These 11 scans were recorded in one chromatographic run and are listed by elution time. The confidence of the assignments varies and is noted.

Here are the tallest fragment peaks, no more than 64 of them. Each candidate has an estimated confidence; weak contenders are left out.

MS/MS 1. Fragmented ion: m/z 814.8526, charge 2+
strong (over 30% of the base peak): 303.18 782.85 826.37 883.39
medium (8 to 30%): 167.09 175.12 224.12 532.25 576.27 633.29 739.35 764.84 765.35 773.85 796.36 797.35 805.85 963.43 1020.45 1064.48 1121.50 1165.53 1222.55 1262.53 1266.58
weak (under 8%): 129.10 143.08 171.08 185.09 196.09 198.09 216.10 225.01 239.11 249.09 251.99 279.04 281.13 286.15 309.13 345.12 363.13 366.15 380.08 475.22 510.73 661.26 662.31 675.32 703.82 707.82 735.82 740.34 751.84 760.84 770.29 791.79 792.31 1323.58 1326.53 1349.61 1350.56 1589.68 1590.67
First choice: no confident match
Precursor neutral mass: 1627.691 Da

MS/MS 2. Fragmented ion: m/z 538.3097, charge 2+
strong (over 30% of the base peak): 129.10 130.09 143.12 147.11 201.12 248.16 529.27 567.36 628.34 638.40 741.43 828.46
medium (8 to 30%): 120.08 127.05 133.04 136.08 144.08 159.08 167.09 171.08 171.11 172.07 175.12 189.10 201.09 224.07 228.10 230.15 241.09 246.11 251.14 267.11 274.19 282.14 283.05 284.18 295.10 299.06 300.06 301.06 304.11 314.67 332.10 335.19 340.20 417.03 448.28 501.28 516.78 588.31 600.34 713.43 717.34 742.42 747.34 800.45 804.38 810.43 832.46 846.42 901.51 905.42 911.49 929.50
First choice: RSD[Carbamidomethyl]IVISTK
Confidence in the match: possible
Could also be: [Carbamidomethyl]-RSDIVISTK (unlikely)
Positional isomers that this scan does not fully resolve.
Precursor neutral mass: 1074.605 Da
Labelled peaks (top candidate): 129.10 is y1-18 | 130.09 is y1-17 | 147.11 is y1 | 230.15 is y2-18 | 248.16 is y2 | 314.67 is b5(2+) | 335.19 is y3 | 448.28 is y4 | 501.28 is a4 | 529.27 is b4 | 628.34 is b5 | 713.43 is a6 | 741.43 is b6 | 810.43 is b7-18 | 828.46 is b7 | 832.46 is y7 | 901.51 is a8 | 911.49 is b8-18 | 929.50 is b8

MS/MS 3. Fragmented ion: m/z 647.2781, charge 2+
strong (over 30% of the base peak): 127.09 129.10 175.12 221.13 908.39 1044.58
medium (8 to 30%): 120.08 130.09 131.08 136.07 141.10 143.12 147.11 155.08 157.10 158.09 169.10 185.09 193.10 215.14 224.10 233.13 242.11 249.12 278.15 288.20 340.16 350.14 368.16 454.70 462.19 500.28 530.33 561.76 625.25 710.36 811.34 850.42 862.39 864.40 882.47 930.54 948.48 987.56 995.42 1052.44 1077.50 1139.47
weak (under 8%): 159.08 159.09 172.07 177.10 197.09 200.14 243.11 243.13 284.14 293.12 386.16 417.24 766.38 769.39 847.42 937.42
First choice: GPSGSPWYGS[Formyl]DR
Confidence in the match: probable
Mods: formylation on S10
Share of listed intensity explained: 38%
Precursor neutral mass: 1292.542 Da
Labelled peaks: 127.09 is a2 | 136.07 is Y immonium | 155.08 is b2 | 158.09 is y1-17 | 159.09 is W immonium | 175.12 is y1 | 224.10 is b3-18 | 242.11 is b3 | 368.16 is b5-18 | 386.16 is b5 | 454.70 is y7(2+) | 462.19 is y4 | 625.25 is y5 | 811.34 is y6 | 908.39 is y7 | 995.42 is y8 | 1052.44 is y9 | 1139.47 is y10

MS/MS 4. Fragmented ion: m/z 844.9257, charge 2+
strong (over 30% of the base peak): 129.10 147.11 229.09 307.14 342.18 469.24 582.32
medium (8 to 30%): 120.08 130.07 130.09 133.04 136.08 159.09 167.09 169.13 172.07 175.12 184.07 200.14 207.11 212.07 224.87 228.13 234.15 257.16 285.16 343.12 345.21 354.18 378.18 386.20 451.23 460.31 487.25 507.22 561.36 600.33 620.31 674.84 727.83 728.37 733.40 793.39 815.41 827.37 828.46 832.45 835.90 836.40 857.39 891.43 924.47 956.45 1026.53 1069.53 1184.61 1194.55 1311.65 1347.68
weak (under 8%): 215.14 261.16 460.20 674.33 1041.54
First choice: NNIYGTH[Carbamidomethyl]VLLEAC[Carbamidomethyl]K
Confidence in the match: probable
Mods: carbamidomethylation on H7 and carbamidomethylation on C13
Share of listed intensity explained: 55%
Precursor neutral mass: 1687.837 Da
Labelled peaks: 129.10 is y1-18 | 130.09 is y1-17 | 133.04 is C(cam) immonium | 136.08 is Y immonium | 147.11 is y1 | 200.14 is int(NI-28) | 212.07 is b2-17 | 228.13 is int(NI) | 229.09 is b2 | 307.14 is y2 | 342.18 is b3 | 378.18 is y3 | 507.22 is y4 | 620.31 is y5 | 674.33 is y11(2+) | 674.84 is y11(2+) isotope | 733.40 is y6 | 832.45 is y7 | 836.40 is prec-17(2+) | 857.39 is b7 | 956.45 is b8 | 1026.53 is y8 | 1069.53 is b9 | 1184.61 is y10 | 1311.65 is b11 | 1347.68 is y11

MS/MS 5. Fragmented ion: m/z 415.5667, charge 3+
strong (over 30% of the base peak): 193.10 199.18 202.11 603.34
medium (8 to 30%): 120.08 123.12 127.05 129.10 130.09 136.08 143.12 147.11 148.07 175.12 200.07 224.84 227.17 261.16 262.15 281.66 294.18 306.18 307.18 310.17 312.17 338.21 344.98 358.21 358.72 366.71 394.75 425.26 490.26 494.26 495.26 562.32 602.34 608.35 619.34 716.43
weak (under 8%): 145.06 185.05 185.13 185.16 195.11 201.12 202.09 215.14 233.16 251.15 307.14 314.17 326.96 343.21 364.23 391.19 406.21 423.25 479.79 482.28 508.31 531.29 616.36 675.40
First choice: [Carbamidomethyl]-DNGLLLHIHR
Confidence in the match: unlikely
Could also be: D[Carbamidomethyl]NGLLLHIHR (unlikely)
Positional isomers that this scan does not fully resolve.
Precursor neutral mass: 1243.678 Da
Labelled peaks (top candidate): 145.06 is a1 | 175.12 is y1 | 281.66 is y4(2+) | 312.17 is y2 | 338.21 is y5(2+) | 358.21 is y9(3+) | 394.75 is y6(2+) | 425.26 is y3 | 479.79 is y8(2+) | 562.32 is y4 | 675.40 is y5

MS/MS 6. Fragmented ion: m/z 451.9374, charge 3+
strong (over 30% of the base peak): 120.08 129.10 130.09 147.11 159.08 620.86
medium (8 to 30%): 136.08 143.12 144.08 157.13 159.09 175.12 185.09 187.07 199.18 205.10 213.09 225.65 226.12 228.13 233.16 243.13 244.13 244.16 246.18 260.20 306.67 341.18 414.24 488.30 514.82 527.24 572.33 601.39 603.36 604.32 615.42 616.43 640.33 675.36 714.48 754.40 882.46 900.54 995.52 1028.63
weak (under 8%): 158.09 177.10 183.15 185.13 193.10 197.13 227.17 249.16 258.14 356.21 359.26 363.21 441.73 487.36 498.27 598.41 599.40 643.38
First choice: IPDKE[Carbamidomethyl]ILEIVK
Confidence in the match: likely
Precursor neutral mass: 1352.790 Da
Labelled peaks: 129.10 is y1-18 | 130.09 is y1-17 | 147.11 is y1 | 183.15 is a2 | 246.18 is y2 | 341.18 is int(PDK) | 359.26 is y3 | 414.24 is y10(3+) | 488.30 is y4 | 498.27 is b8(2+) | 514.82 is y8(2+) | 527.24 is int(PDKE[Carbamidomethyl]) | 572.33 is y9(2+) | 601.39 is y5 | 620.86 is y10(2+) | 640.33 is b5 | 714.48 is y6 | 900.54 is y7 | 995.52 is b8 | 1028.63 is y8

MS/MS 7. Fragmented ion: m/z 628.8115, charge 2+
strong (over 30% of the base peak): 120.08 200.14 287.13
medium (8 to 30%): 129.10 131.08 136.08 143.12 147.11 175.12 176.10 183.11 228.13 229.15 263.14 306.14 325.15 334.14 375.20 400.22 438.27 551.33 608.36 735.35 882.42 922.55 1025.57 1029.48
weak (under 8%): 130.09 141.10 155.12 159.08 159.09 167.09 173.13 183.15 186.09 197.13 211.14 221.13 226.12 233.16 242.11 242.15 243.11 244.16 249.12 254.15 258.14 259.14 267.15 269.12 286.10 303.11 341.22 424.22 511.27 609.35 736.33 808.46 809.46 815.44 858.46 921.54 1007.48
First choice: NLFFSTD[Carbamidomethyl]VEK
Confidence in the match: unlikely
Precursor neutral mass: 1255.608 Da
Labelled peaks: 120.08 is F immonium | 129.10 is y1-18 | 130.09 is y1-17 | 147.11 is y1 | 200.14 is a2 | 228.13 is b2 | 258.14 is y2-18 | 375.20 is b3 | 735.35 is y6 | 882.42 is y7 | 1029.48 is y8

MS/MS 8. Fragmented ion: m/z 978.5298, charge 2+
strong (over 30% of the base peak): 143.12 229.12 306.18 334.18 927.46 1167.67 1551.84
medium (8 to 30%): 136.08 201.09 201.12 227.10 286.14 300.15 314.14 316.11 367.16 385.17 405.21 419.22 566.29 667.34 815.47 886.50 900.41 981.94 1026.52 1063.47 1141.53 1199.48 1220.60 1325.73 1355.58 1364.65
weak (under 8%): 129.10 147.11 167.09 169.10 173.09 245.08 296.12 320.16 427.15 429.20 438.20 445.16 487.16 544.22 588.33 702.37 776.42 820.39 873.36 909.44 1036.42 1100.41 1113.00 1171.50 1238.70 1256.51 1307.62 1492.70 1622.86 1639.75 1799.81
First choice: [Carbamidomethyl]-LYAPESAPALALNAQIEK
Confidence in the match: likely
Precursor neutral mass: 1955.045 Da
Labelled peaks: 129.10 is y1-18 | 136.08 is Y immonium | 143.12 is a1 | 147.11 is y1 | 169.10 is int(AP) | 227.10 is int(PE) | 296.12 is int(PES-18) | 306.18 is a2 | 314.14 is int(PES) | 334.18 is b2 | 405.21 is b3 | 588.33 is y5 | 702.37 is y6 | 776.42 is y15(2+) | 815.47 is y7 | 886.50 is y8 | 1167.67 is y11 | 1238.70 is y12 | 1325.73 is y13 | 1551.84 is y15 | 1622.86 is y16

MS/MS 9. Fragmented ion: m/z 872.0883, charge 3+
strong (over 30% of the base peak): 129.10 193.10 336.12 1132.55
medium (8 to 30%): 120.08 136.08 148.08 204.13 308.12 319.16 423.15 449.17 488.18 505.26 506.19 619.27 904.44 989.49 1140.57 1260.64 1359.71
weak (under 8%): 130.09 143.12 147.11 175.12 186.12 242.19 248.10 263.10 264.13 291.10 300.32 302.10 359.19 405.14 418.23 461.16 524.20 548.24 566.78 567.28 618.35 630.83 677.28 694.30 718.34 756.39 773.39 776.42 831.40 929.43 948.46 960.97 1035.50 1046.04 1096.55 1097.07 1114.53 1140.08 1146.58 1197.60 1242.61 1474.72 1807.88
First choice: [Carbamidomethyl]-YDSTLGIFDADVKPSGDSALSVDGK
Confidence in the match: possible
Could also be: YD[Carbamidomethyl]STLGIFDADVKPSGDSALSVDGK (unlikely)
Positional isomers that this scan does not fully resolve.
Precursor neutral mass: 2613.243 Da
Labelled peaks (top candidate): 120.08 is F immonium | 129.10 is y1-18 | 130.09 is y1-17 | 136.08 is Y immonium | 147.11 is y1 | 186.12 is y2-18 | 193.10 is a1 | 204.13 is y2 | 263.10 is int(FD) | 302.10 is int(DAD) | 308.12 is a2 | 319.16 is y3 | 336.12 is b2 | 359.19 is int(STLG) | 405.14 is b3-18 | 418.23 is y4 | 423.15 is b3 | 449.17 is int(FDAD) | 505.26 is y5 | 506.19 is b4-18 | 524.20 is b4 | 566.78 is y12(2+) | 567.28 is y12(2+) isotope | 618.35 is y6 | 619.27 is b5-18 | 630.83 is y13(2+) | 694.30 is b6 | 773.39 is y16(2+) | 776.42 is y8 | 904.44 is y18(2+) | 948.46 is y10 | 960.97 is y19(2+) | 989.49 is y20(2+) | 1035.50 is y11 | 1046.04 is y21(2+) | 1096.55 is y22(2+) | 1114.53 is y12-18 | 1132.55 is y12 | 1140.08 is y23(2+) | 1140.57 is y23(2+) isotope | 1197.60 is y24(2+) | 1260.64 is y13 | 1359.71 is y14 | 1807.88 is y18

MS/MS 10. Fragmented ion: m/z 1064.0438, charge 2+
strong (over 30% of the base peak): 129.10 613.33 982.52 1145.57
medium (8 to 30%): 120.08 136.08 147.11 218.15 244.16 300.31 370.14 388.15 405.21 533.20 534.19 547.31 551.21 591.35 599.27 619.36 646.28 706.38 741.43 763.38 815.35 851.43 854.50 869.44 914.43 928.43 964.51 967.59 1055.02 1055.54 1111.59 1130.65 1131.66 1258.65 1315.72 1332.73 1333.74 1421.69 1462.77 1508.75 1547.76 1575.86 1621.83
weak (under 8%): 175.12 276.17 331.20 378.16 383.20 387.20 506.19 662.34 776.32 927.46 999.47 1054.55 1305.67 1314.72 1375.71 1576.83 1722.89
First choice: KFETLSYLPD[Carbamidomethyl]LTDSELAK
Confidence in the match: likely
Precursor neutral mass: 2126.073 Da
Labelled peaks: 120.08 is F immonium | 129.10 is y1-18 | 136.08 is Y immonium | 147.11 is y1 | 218.15 is y2 | 276.17 is b2 | 378.16 is int(FET) | 387.20 is b3-18 | 405.21 is b3 | 547.31 is y5 | 599.27 is int(PD[Carbamidomethyl]LTD) | 662.34 is y6 | 706.38 is b6 | 763.38 is y7 | 851.43 is b7-18 | 869.44 is b7 | 964.51 is b8-18 | 982.52 is b8 | 1055.54 is prec-17(2+) | 1145.57 is y10 | 1258.65 is y11 | 1508.75 is y13 | 1621.83 is y14 | 1722.89 is y15

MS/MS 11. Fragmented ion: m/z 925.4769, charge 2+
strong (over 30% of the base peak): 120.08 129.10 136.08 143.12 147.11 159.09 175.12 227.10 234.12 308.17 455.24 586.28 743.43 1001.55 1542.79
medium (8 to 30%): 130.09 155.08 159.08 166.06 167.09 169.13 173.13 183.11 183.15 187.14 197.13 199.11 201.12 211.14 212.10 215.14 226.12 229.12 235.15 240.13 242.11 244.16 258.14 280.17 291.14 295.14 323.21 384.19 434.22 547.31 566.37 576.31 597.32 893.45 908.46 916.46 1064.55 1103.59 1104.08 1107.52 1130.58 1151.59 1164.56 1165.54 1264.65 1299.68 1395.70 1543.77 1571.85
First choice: IH[Carbamidomethyl]FMLSSYAPVISAEK
Confidence in the match: likely
Could also be: [Carbamidomethyl]-IHFMLSSYAPVISAEK (unlikely)
Positional isomers that this scan does not fully resolve.
Precursor neutral mass: 1848.939 Da
Labelled peaks (top candidate): 120.08 is F immonium | 129.10 is y1-18 | 130.09 is y1-17 | 136.08 is Y immonium | 147.11 is y1 | 258.14 is y2-18 | 308.17 is b2 | 434.22 is y4 | 455.24 is b3 | 547.31 is y5 | 586.28 is b4 | 743.43 is y7 | 916.46 is prec-18(2+) | 1064.55 is y10 | 1107.52 is b9 | 1151.59 is y11 | 1395.70 is y13 | 1542.79 is y14

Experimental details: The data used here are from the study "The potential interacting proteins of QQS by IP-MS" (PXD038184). The sample analysed here came from Arabidopsis thaliana. The study looks for proteins that interact with QQS during Arabidopsis pollen development. Anther proteins from wild type and from plants overexpressing tagged QQS (35S:QQS-Flag or 35S:QQS-GFP) at flower stages 12-15 were immunoprecipitated with anti-Flag or GFP-Trap beads and analysed by mass spectrometry. Digest: trypsin. MS2 spectra: HCD, acquired on LTQ.